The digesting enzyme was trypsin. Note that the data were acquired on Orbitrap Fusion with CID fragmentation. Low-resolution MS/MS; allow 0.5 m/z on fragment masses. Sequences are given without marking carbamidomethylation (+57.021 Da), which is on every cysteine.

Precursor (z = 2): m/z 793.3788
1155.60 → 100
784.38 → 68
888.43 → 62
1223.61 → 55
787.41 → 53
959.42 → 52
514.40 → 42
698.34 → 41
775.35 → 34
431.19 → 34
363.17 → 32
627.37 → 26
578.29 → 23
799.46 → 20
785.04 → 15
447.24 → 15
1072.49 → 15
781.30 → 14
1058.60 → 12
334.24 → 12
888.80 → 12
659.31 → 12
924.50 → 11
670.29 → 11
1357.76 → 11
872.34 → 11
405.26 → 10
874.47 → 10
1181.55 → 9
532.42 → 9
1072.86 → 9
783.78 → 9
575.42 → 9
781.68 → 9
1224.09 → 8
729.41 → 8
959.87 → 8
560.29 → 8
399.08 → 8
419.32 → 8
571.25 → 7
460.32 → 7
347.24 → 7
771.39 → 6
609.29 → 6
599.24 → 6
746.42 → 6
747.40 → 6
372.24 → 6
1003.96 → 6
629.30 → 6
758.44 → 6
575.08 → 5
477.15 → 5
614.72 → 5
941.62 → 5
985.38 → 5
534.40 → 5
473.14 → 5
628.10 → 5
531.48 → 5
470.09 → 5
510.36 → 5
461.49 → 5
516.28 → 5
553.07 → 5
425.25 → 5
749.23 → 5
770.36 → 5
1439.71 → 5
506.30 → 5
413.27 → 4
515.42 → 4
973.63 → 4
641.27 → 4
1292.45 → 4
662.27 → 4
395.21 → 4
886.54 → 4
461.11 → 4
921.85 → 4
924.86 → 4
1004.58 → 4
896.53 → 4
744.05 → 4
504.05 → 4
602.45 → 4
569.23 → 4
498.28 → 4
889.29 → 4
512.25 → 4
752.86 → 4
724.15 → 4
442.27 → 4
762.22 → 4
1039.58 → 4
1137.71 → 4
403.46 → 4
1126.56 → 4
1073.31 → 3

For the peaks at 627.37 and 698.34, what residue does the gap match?
Observed difference: 70.97. Matching residue: alanine (A). Residue mass: 71.04.

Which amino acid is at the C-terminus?
That is lysine (K).

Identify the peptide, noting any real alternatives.
VESDPVATPDAVEEK (confidence 99%)

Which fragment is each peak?
1155.60 = y11; 784.38 = prec-H2O++; 888.43 = y8; 787.41 = y7; 959.42 = y9; 698.34 = b7; 431.19 = b4; 627.37 = b6; 578.29 = y11++; 799.46 = b8; 781.30 = b8-H2O; 1058.60 = y10; 1357.76 = y13; 405.26 = y3; 1181.55 = b12; 575.42 = y5; 771.39 = a8; 609.29 = b6-H2O; 599.24 = a6; 510.36 = b5-H2O; 770.36 = y7-NH3; 1439.71 = b14; 413.27 = b4-H2O; 896.53 = b9

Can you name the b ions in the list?
b4, b6, b7, b8, b9, b12 and b14.

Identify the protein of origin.
Uncharacterized protein (AB1Y20_021392, A0AB34JLY6), residues 160 to 174.

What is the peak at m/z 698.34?
The peak at m/z 698.34 is the ion b7, which here means the first 7 residues (VESDPVA), charge 1+.

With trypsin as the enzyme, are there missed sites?
Count: 0.